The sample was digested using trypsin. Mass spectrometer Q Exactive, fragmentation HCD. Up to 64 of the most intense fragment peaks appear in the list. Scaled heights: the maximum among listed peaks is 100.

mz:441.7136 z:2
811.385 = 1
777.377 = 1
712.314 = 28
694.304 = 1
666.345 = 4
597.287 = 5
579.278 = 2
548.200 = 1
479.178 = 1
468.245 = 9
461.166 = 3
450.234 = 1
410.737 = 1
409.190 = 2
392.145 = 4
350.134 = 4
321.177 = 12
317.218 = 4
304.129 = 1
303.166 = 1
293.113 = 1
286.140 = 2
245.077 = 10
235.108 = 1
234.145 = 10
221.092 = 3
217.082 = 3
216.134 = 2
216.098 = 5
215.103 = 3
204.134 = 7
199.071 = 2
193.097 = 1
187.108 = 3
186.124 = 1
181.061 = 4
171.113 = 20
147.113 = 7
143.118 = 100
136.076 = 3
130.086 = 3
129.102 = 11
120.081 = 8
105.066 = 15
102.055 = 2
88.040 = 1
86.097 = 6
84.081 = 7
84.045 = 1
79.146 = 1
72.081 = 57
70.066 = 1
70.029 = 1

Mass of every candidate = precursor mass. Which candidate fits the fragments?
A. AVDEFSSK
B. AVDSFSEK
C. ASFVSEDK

Answer: A

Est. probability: 99%
Annotation: 143.118 -> a2 | 72.081 -> immonium V | 712.314 -> y6 | 171.113 -> b2 | 321.177 -> y3 | 129.102 -> y1-H2O | 245.077 -> internal-DE | 234.145 -> y2 | 468.245 -> y4 | 120.081 -> immonium F | 147.113 -> y1 | 84.081 -> immonium K-NH3 | 597.287 -> y5 | 392.145 -> internal-DEF | 130.086 -> y1-NH3 | 187.108 -> internal-VD-CO | 217.082 -> internal-DE-CO | 215.103 -> internal-VD | 216.134 -> y2-H2O | 286.140 -> b3 | 579.278 -> y5-H2O | 102.055 -> immonium E | 88.040 -> immonium D | 479.178 -> internal-DEFS | 694.304 -> y6-H2O | 811.385 -> y7 | 303.166 -> y3-H2O | 84.045 -> immonium E-H2O | 450.234 -> y4-H2O | 235.108 -> internal-FS